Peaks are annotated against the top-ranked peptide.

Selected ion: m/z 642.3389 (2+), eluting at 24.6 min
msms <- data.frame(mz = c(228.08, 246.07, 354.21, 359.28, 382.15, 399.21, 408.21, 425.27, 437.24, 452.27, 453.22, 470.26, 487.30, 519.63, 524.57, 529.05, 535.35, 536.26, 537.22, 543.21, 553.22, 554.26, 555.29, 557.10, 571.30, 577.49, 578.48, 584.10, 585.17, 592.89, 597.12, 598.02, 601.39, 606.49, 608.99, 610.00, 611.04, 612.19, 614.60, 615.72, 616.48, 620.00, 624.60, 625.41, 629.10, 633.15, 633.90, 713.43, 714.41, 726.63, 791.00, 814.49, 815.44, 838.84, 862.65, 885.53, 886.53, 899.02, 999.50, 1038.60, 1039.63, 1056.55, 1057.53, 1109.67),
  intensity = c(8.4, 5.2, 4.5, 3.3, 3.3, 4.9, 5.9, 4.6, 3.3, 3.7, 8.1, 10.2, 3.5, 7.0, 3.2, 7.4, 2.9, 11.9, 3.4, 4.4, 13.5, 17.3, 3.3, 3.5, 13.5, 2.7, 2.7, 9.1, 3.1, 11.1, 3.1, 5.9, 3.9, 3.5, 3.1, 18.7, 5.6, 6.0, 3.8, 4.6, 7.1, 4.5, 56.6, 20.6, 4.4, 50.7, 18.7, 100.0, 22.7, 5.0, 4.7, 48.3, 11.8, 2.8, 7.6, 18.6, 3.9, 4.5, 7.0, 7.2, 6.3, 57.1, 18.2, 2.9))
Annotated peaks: b2 = 228.08; y2 = 246.07; y3 = 359.28; b4-17 = 382.15; b4 = 399.21; b5-18 = 452.27; b5-17 = 453.22; b5 = 470.26; y4 = 487.30; b6-18 = 553.22; b6-17 = 554.26; b6-17+i = 555.29; b6 = 571.30; y11(2+) = 592.89; y5 = 616.48; p-18(2+) = 633.15; y6 = 713.43; y6+i = 714.41; y7 = 814.49; y7+i = 815.44; y8 = 885.53; y8+i = 886.53; y9 = 999.50; y10 = 1056.55; y10+i = 1057.53; b11 = 1109.67
Possible sequences:
1. VQGNATPEQIAR	near certain
Backbone bonds with an ion: 11 of 11; Precursor neutral mass: 1282.663 Da; Residues the ladder does not order: none

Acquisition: The peptides come from proteins digested with trypsin. Mass spectrometer: LTQ Orbitrap Velos. Fragmentation method: CID. Fragment masses are of low resolution, good to about 0.5 m/z.